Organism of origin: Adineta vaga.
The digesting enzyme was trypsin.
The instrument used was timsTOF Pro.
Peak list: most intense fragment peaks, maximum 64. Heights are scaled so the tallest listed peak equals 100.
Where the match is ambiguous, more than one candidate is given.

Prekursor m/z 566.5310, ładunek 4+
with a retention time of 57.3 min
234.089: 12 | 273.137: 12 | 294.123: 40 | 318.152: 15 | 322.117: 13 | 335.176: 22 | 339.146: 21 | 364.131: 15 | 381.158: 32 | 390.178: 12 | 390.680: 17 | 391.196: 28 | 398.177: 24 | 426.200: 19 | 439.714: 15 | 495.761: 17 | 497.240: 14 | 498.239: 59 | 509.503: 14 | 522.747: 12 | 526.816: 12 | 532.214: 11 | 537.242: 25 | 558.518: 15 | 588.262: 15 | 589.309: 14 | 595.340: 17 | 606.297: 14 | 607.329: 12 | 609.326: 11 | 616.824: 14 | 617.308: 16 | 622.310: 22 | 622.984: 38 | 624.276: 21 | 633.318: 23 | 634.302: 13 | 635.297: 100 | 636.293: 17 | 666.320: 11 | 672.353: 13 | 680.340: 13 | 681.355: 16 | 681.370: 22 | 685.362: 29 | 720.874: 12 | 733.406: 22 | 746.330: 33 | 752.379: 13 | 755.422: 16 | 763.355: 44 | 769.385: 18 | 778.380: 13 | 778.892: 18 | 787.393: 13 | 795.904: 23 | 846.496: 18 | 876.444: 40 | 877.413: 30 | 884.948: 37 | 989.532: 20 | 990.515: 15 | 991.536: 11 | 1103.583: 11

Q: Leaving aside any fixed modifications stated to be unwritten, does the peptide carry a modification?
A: No, none.

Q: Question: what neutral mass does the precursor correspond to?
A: 2262.095 Da; that is (m/z − 1.00728) times 4.

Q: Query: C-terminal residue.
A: K (lysine).

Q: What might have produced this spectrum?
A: NPWPNVDAHSGVLLQHYGMK (confident)

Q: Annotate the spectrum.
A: 318.152 is y5++, 335.176 is y3, 381.158 is b3-NH3, 398.177 is b3, 426.200 is int PNVD, 498.239 is y4, 588.262 is b11++, 616.824 is y11++, 635.297 is y5, 685.362 is y12++, 720.874 is y13++, 746.330 is y6-NH3, 763.355 is y6, 769.385 is y14-H2O++, 778.380 is y14++, 876.444 is y7, 884.948 is y16++, 989.532 is y8

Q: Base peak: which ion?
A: The signal at m/z 635.297 corresponds to y5, namely the last 5 residues (HYGMK), charge 1+.

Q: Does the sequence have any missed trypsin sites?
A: Count: 0.